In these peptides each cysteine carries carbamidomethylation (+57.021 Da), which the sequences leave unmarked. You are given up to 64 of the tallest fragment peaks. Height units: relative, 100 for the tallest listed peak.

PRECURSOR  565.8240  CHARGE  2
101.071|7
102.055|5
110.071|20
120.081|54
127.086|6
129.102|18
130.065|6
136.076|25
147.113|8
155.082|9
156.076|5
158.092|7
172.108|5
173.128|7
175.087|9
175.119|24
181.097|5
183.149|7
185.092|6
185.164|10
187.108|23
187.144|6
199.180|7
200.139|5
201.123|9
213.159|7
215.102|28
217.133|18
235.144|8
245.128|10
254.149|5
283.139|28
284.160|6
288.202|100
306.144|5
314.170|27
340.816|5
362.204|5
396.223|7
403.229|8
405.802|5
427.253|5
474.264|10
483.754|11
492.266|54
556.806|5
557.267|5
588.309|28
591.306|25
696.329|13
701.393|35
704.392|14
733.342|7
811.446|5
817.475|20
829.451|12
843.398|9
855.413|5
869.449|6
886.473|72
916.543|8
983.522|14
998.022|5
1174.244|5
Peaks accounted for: 147.11 y1 +K | 362.20 y4 +GTG | 591.31 y7 +GAT | 704.39 y8 +L | 817.48 y9 +L | 916.54 y10 +V | 215.10 b2 +DV | 314.17 b3 +V | 427.25 b4 +L | 129.10 y1-H2O | 187.11 a2
Ranked matches:
- DVVLLGATGTGK: 99%
PTMs: none; Formula: C49H87N13O17; Error: -0.7 ppm; Share of listed intensity explained: 19%; Cleavages seen: 6 of 11; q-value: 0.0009; From protein: UvrABC system protein B (uvrB, P9WFC7); Residues the ladder does not order: D1-V2, G6-T8, G9-G11
Further peaks fit a co-eluting peptide: FPGQLNADLR (2+), giving 175.12 y1 | 245.13 b2 | 288.20 y2 | 403.23 y3 | 474.26 y4 | 588.31 y5 | 701.39 y6 | 829.45 y7 | 843.40 b8 | 886.47 y8 | 983.52 y9

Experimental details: The study's record names Homo sapiens and Mycobacterium tuberculosis H37Rv. Proof-of-concept study testing whether pulmonary tuberculosis can be diagnosed from exhaled breath condensate (EBC) by detecting Mycobacterium tuberculosis lipids, lipoarabinomannan and proteins. Label-free proteomics compared individual EBCs from smear-positive adult TB patients and culture- or smear-positive children with healthy adults, healthy children and adults with bacterial pneumonia, and followed some children during anti-TB treatment. Recorded for this sample: material: exhaled breath condensate; extract: total protein, trypsin digest. enzyme=trypsin. Instrument of acquisition: Q Exactive HF-X.